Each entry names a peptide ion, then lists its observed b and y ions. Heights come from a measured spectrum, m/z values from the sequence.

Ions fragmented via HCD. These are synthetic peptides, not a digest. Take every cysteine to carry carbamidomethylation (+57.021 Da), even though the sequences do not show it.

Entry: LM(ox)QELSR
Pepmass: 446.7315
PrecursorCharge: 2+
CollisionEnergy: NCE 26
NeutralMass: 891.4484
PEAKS
175.12 <6.6%>(y1) 261.13 <21.2%>(b2)
262.15 <5.8%>(y2) 375.24 <11.1%>(y3)
389.19 <3.7%>(b3) 390.19 <38.8%>(y6(2+))
504.28 <15.9%>(y4) 518.23 <3.9%>(b4)
631.31 <1.9%>(b5) 632.34 <100.0%>(y5)
779.37 <17.3%>(y6)
//

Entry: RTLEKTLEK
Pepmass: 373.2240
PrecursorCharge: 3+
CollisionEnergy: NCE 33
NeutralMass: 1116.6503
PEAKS
147.11 <58.4%>(y1) 276.16 <46.7%>(y2)
371.24 <73.8%>(b3) 389.24 <41.1%>(y3)
490.29 <50.2%>(y4) 500.28 <100.0%>(b4)
618.38 <17.0%>(y5) 628.38 <30.8%>(b5)
//

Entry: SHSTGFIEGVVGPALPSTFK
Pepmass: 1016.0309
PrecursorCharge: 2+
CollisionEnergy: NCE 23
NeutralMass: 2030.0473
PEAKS
147.11 <2.2%>(y1) 225.10 <38.8%>(b2)
294.18 <7.2%>(y2) 312.13 <13.1%>(b3)
395.23 <3.3%>(y3) 413.18 <7.9%>(b4)
470.20 <4.4%>(b5) 579.31 <97.2%>(y5)
617.27 <30.3%>(b6) 692.40 <12.2%>(y6)
730.35 <44.6%>(b7) 859.39 <41.3%>(b8)
860.49 <37.8%>(y8) 903.99 <11.8%>(y18(2+))
916.42 <12.3%>(b9) 917.51 <100.0%>(y9)
942.98 <5.1%>(b19(2+)) 972.51 <7.2%>(y19(2+))
1114.55 <72.4%>(b11) 1171.57 <25.6%>(b12)
1172.67 <45.2%>(y12) 1301.71 <41.8%>(y13)
1339.66 <4.3%>(b14) 1414.79 <18.0%>(y14)
1452.75 <43.3%>(b15) 1618.88 <4.2%>(y16)
1806.96 <7.0%>(y18)
//

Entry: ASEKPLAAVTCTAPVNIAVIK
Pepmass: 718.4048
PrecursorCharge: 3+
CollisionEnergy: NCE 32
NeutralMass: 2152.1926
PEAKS
147.11 <8.5%>(y1) 159.08 <4.0%>(b2)
260.20 <8.7%>(y2) 288.12 <1.0%>(b3)
349.20 <2.1%>(b7(2+)) 359.27 <5.1%>(y3)
384.72 <12.3%>(b8(2+)) 416.21 <3.9%>(b4)
427.28 <26.3%>(y8(2+)) 430.30 <10.6%>(y4)
434.25 <15.5%>(b9(2+)) 462.80 <3.2%>(y9(2+))
484.77 <24.4%>(b10(2+)) 543.39 <4.2%>(y5)
564.79 <1.0%>(b11(2+)) 593.34 <2.0%>(y11(2+))
626.35 <6.7%>(b6) 657.43 <11.9%>(y6)
697.39 <18.3%>(b7) 756.50 <7.6%>(y7)
768.43 <65.9%>(b8) 853.55 <100.0%>(y8)
867.49 <37.8%>(b9) 869.50 <4.5%>(y17(2+))
924.59 <23.6%>(y9) 968.54 <10.2%>(b10)
1025.64 <21.1%>(y10) 1128.57 <1.8%>(b11)
1185.67 <8.3%>(y11) 1229.62 <1.1%>(b12)
1286.71 <5.4%>(y12) 1300.66 <2.7%>(b13)
//

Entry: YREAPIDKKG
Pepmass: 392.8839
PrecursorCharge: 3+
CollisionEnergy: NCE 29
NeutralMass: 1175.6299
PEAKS
166.62 <2.2%>(y3(2+)) 204.13 <22.2%>(y2)
224.13 <2.2%>(y4(2+)) 225.11 <5.5%>(b3(2+))
260.63 <12.6%>(b4(2+)) 309.16 <29.2%>(b5(2+))
320.17 <4.5%>(b2) 329.20 <19.7%>(y6(2+))
332.23 <17.4%>(y3) 364.72 <0.7%>(y7(2+))
429.24 <1.8%>(y8(2+)) 447.26 <36.3%>(y4)
449.21 <26.3%>(b3) 507.29 <0.7%>(y9(2+))
520.25 <100.0%>(b4) 551.31 <0.6%>(b9(2+))
560.34 <15.1%>(y5) 617.30 <2.5%>(b5)
657.39 <8.0%>(y6) 730.39 <1.2%>(b6)
845.42 <3.2%>(b7) 973.51 <0.3%>(b8)
//

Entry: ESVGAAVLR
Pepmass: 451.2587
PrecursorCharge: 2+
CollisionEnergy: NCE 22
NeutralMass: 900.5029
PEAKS
175.12 <7.7%>(y1) 217.08 <14.6%>(b2)
288.20 <19.0%>(y2) 293.69 <4.6%>(y6(2+))
316.15 <3.2%>(b3) 343.22 <22.7%>(y7(2+))
373.17 <1.4%>(b4) 387.27 <23.5%>(y3)
458.31 <68.1%>(y4) 529.35 <25.3%>(y5)
586.37 <100.0%>(y6) 685.44 <20.9%>(y7)
772.47 <2.5%>(y8)
//